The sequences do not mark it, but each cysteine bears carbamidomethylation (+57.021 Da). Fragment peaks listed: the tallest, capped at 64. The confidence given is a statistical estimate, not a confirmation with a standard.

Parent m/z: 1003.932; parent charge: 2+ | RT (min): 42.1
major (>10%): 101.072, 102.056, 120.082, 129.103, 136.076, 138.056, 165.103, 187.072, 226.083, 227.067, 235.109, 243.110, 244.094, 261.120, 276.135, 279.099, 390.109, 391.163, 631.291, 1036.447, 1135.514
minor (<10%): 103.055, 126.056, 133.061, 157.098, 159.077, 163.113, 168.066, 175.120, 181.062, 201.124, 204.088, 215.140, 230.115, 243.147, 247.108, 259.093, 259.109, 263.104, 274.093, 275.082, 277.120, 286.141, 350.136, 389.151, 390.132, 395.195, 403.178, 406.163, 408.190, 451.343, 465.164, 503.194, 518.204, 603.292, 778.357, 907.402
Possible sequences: {"KNCDLFEEVGEYDFQN": "high, 99%"}
Matched intensity: 79%
Cleavages seen: 11 of 15
Taxon: Equus caballus
Measured neutral mass: 2005.849 Da
Termini: one end was not made by the enzyme
Residues whose order the peaks leave open: K1-N2, G10-D13
Ion assignments: 133.061 -> y1 +N; 261.120 -> y2 +Q; 408.190 -> y3 +F; 243.147 -> b2 +KN; 403.178 -> b3 +C; 518.204 -> b4 +D; 631.291 -> b5 +L; 778.357 -> b6 +F; 907.402 -> b7 +E; 1036.447 -> b8 +E; 1135.514 -> b9 +V; 243.110 -> y2-18; 244.094 -> y2-17; 391.163 -> y3-17; 603.292 -> a5; 129.103 -> internal VG-28; 157.098 -> internal VG; 159.077 -> internal GE-28; 187.072 -> internal GE; 235.109 -> internal DF-28; 259.093 -> internal EE; 259.109 -> internal FE-18; 263.104 -> internal DF; 275.082 -> internal NC; 276.135 -> internal FQ; 277.120 -> internal FE; 279.099 -> internal YD; 286.141 -> internal EVG; 350.136 -> internal GEY; 389.151 -> internal CDL; 390.109 -> internal NCD; 406.163 -> internal FEE; 465.164 -> internal GEYD; 503.194 -> internal NCDL; 101.072 -> imm(Q); 102.056 -> imm(E); 120.082 -> imm(F); 136.076 -> imm(Y)

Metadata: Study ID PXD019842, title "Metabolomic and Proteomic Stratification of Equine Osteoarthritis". The sample under study is from Equus caballus. Sample conditions: material: synovial fluid; extract: native (no depletion). Cleavage enzyme: trypsin. Run on Q Exactive.